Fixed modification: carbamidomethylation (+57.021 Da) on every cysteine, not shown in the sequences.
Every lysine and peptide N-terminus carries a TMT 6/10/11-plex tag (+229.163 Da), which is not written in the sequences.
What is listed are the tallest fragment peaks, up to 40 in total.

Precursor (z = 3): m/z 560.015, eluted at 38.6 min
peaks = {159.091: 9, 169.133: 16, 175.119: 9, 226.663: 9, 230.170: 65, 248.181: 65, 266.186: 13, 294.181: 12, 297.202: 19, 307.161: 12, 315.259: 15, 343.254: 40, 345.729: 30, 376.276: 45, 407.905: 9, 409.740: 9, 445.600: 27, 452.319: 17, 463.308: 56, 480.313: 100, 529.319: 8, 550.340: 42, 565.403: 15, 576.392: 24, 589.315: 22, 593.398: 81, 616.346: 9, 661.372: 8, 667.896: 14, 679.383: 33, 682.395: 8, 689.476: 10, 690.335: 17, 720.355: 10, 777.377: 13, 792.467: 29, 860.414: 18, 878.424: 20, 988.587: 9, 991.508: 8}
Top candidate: LHLPPVLESSK (prob. 99%)
Modified residues: only the fixed ones | Calculated mass: 1677.0231 Da | Explained intensity: 63% | Source protein: Family with sequence similarity 171, member A1 (Fam171a1, A0ABK0M7I5) | Residues: 360-370
Annotation: 376.28 y(1) | 463.31 y(2) | 550.34 y(3) | 679.38 y(4) | 792.47 y(5) | 988.59 y(7) | 343.25 b(1) | 480.31 b(2) | 593.40 b(3) | 297.20 b(3)^2 | 345.73 b(4)^2 | 661.37 y(4)-H2O | 315.26 a(1) | 452.32 a(2) | 565.40 a(3) | 294.18 int(PPV) | 230.17 cleaved tag

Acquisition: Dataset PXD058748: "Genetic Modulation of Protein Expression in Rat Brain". Material from Rattus norvegicus was analysed. Recorded for this sample: material: whole brain. The peptides result from digestion with trypsin. Instrument: Orbitrap Fusion; fragmentation: HCD.